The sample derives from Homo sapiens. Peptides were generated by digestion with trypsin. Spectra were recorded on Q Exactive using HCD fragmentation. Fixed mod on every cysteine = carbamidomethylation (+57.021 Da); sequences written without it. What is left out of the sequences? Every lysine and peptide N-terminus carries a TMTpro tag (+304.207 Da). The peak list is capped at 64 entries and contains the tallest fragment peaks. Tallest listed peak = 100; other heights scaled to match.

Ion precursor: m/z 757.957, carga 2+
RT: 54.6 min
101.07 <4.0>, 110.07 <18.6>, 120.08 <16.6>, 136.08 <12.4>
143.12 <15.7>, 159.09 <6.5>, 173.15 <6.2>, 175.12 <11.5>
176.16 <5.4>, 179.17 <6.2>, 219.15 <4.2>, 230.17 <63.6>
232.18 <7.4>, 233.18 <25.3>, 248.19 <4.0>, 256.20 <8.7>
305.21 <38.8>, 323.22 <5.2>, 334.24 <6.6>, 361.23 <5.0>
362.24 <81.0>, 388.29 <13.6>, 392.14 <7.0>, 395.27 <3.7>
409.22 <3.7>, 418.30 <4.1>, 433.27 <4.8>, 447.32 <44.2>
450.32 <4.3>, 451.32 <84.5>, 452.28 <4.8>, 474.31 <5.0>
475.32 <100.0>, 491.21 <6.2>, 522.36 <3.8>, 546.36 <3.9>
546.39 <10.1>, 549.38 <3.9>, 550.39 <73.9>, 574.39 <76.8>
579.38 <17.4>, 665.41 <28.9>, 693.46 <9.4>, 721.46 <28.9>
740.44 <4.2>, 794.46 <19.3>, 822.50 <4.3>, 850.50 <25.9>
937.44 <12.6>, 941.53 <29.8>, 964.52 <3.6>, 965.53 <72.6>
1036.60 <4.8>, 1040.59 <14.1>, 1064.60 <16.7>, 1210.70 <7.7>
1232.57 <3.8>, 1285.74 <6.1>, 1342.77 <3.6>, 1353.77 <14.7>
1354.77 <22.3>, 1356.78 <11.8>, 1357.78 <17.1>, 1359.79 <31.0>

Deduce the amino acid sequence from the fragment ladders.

Precursor at m/z 757.957 and 2+, hence neutral mass 1513.899 Da.

Beginning at water plus a proton (19.018), read the y ions from the C-terminus:
y1 451.32: +432.30 = K(+304.21)
y2 550.39: +99.07 = V
y3 665.41: +115.02 = D
y4 794.46: +129.05 = E
y5 941.53: +147.07 = F
y6 1040.59: +99.06 = V
Step from the last y ion to MH+: 474.32 = maybe A + V, or G + L/I, after taking off the terminal +304.21; order not shown

b fragments, read from the N-terminus, starting with one proton (1.007):
b1 362.24: +361.23 = G with the terminal +304.21
b2 475.32: +113.08 = L/I
b3 574.39: +99.07 = V
b4 721.46: +147.07 = F
b5 850.50: +129.04 = E
b6 965.53: +115.03 = D
b7 1064.60: +99.07 = V
Subtract the last b ion from the whole peptide (MH+, less water): 432.30 = K(+304.21)

The peptide comes out as GIVFEDVK, calculated mass 1513.900 Da. Telling L from I takes more than these masses.

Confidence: 0.99
Fragment ions: imm F (120.08) | cleaved tag (305.21) | a1 (334.24) | b1 (362.24) | internal FED (392.14) | a2 (447.32) | y1 (451.32) | b2 (475.32) | internal VFED (491.21) | a3 (546.39) | y2 (550.39) | b3 (574.39) | y3 (665.41) | a4 (693.46) | b4 (721.46) | y4 (794.46) | a5 (822.50) | b5 (850.50) | y5 (941.53) | b6 (965.53) | a7 (1036.60) | y6 (1040.59) | b7 (1064.60)